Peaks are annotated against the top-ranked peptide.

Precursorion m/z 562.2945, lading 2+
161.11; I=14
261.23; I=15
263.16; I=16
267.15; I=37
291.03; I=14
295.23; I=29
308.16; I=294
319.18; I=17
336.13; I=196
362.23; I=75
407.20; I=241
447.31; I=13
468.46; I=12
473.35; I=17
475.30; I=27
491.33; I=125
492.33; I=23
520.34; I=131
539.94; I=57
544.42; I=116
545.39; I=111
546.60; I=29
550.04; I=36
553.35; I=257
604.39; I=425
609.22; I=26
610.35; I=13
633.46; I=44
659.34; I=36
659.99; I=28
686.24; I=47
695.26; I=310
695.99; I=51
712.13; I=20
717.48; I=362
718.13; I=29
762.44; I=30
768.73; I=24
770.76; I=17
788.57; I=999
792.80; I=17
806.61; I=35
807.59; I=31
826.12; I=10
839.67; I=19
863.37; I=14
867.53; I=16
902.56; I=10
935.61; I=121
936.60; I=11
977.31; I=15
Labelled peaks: y3 (261.23), y4 (362.23), y5 (491.33), y6 (604.39), y7 (717.48), y8 (788.57), y9 (935.61), b2 (336.13), b3 (407.20), b4 (520.34), b5 (633.46), b6 (762.44), a2 (308.16), precursor-H2O++ (553.35), y9 iso1 (936.60)
ID: [+57.0215]-MFAIIETGGK
Assignment confidence: 90%
PTMs: carbamidomethylation on the N-terminus
Molecular formula: C50H82N12O15S
Theoretical neutral mass: 1122.5743 Da
Error: +0.1 ppm
Bond coverage: 7 of 9
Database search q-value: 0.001
Source protein: Large ribosomal subunit protein bL21 (rplU, A6QHI9)
Residues: 1-10
Protein's organism: Staphylococcus aureus
Stretches of unproven order: G8-K10

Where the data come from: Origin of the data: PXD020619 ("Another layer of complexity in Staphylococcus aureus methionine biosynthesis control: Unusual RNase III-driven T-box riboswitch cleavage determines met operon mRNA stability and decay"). The sample under study is from Staphylococcus aureus subsp. aureus str. Newman. Conditions of this sample: strain: Newman; material: cells; medium: chemically defined medium without methionine; treatment: methionine addition after methionine deprivation; dose: 10 mM methionine. Digest: trypsin. Expect fragment mass errors of up to 0.5 m/z.